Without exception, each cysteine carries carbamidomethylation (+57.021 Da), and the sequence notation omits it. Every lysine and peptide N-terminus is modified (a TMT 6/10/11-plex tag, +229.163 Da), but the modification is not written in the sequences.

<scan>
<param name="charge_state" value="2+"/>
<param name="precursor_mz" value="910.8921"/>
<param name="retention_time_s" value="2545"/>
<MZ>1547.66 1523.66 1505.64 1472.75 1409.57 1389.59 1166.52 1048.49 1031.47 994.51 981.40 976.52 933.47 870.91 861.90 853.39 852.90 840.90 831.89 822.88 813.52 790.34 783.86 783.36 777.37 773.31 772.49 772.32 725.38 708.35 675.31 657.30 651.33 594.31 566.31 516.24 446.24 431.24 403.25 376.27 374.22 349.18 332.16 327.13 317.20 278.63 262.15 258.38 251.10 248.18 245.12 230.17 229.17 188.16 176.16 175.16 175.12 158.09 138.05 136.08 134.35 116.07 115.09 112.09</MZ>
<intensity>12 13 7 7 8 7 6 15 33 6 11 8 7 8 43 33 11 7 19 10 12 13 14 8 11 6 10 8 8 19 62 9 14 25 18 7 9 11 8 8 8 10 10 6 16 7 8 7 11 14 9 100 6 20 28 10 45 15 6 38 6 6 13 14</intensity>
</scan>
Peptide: SGGYGGS(ph)RDYYSSR, probability 99%
Mods: phosphorylation on S7 | Molecular formula: C71[13C]4H111N21[15N]O29P | Calculated mass: 1819.7729 Da | Precursor error: -1.8 ppm | Bond coverage: 11 of 13 | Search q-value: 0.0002 | Source protein: Cold-inducible RNA-binding protein (CIRBP, Q14011) | Residues: 132-145 | Species: Homo sapiens | Residues whose order the peaks leave open: S7-R8
Peak assignments:
175.12  y(1)
262.15  y(2)
349.18  y(3)
675.31  y(5)
790.34  y(6)
317.20  b(1)
374.22  b(2)
431.24  b(3)
594.31  b(4)
651.33  b(5)
708.35  b(6)
158.09  y(1)-NH3
245.12  y(2)-NH3
332.16  y(3)-NH3
657.30  y(5)-H2O
772.32  y(6)-H2O
773.31  y(6)-NH3
777.37  b(7)-H3PO4
933.47  b(8)-H3PO4
1048.49  b(9)-H3PO4
403.25  a(3)
566.31  a(4)
861.90  precursor-H3PO4++
251.10  int(YS)
327.13  int(YY)
112.09  imm. R-NH3
136.08  imm. Y
230.17  tag ion

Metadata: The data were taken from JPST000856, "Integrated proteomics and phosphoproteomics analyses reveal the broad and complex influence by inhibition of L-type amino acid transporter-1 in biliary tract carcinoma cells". Sample from Homo sapiens. Experimental condition: strain: KKU-100; material: biliary tract cancer cells; extract: IMAC phosphopeptide enrichment. The proteins underwent trypsin digestion. Spectra from Q Exactive.